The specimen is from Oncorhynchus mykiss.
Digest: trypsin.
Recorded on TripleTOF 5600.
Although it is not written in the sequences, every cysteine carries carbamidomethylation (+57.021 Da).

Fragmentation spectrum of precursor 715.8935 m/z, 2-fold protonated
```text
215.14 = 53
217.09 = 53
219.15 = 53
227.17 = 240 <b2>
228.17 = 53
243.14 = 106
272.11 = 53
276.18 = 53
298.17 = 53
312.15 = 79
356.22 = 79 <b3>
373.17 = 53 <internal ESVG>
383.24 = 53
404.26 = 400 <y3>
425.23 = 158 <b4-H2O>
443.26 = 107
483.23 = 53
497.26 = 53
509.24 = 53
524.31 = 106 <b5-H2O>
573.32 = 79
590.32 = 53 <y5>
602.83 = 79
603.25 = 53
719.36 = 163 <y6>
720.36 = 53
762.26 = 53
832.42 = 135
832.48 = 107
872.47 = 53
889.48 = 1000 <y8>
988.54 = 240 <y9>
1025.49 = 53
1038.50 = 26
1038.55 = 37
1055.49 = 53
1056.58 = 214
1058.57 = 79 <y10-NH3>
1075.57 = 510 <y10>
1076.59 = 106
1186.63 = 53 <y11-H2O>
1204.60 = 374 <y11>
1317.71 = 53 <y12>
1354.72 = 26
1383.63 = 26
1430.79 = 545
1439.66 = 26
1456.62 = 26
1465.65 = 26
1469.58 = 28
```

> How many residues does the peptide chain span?
Residues: 13.

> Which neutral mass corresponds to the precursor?
It is 1429.772 Da, since (m/z − 1.00728) × 2 gives that value.

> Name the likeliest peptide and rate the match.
{"ILESVGIEADKTR": "99%"}